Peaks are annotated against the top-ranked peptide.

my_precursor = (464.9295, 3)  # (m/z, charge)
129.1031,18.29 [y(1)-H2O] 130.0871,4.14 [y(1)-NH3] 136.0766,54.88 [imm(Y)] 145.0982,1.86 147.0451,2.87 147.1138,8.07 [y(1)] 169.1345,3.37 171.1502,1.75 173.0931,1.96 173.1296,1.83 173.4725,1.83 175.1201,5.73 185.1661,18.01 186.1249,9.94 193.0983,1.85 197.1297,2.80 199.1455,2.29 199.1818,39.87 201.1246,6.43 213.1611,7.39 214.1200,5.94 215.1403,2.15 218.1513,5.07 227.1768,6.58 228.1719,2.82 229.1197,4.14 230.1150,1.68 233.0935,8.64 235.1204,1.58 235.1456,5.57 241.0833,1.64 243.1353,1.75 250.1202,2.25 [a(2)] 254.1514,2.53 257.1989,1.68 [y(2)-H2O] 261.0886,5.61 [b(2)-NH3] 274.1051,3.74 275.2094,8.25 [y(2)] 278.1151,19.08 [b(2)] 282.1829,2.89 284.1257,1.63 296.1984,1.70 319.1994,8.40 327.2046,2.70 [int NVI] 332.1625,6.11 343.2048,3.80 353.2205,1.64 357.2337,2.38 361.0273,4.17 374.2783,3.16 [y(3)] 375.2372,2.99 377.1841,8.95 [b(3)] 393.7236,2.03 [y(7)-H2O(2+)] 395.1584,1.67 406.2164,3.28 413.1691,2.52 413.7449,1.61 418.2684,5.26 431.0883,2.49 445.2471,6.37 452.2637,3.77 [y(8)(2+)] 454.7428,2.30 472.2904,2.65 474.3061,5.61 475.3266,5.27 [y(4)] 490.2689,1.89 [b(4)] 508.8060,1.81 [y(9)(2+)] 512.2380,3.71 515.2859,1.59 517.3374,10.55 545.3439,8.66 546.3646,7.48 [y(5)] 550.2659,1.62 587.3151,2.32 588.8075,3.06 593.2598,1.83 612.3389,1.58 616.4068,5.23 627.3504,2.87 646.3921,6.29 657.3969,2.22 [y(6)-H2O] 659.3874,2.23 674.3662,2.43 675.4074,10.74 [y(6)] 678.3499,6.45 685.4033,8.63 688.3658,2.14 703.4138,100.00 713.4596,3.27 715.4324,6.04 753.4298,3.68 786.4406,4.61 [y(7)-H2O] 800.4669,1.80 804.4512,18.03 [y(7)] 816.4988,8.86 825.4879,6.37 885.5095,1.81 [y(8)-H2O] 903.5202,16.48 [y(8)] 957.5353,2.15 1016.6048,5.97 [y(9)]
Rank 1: YNVIVEEATVKK (almost certain)
PTMs: none | Formula: C63H105N15O20 | Monoisotopic mass: 1391.7660 Da | Error: +0.5 ppm | Intensity explained: 33% | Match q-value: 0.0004 | Species: Kuenenia stuttgartiensis | Order not shown by the fragments: Y1-N2
Apparently also in the isolation window: LKTGDYPVVVTAK (3+, m/z 464.27): y(2) 218.1513, y(3) 319.1994, y(4) 418.2684, b(5) 515.2859, y(5) 517.3374, y(6) 616.4068, b(6) 678.3499, y(7) 713.4596

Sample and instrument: Sample from Candidatus Kuenenia stuttgartensis. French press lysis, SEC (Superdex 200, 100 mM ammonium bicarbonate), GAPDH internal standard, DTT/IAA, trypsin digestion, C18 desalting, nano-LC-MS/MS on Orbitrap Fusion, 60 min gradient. Sample conditions: run type: fraction series; strain: CSTR1; material: cell extract; extract: size exclusion fraction F18 (0.5 mL); fraction: F18. Peptides were generated by digestion with trypsin. MS/MS on Orbitrap Fusion, fragmentation by HCD.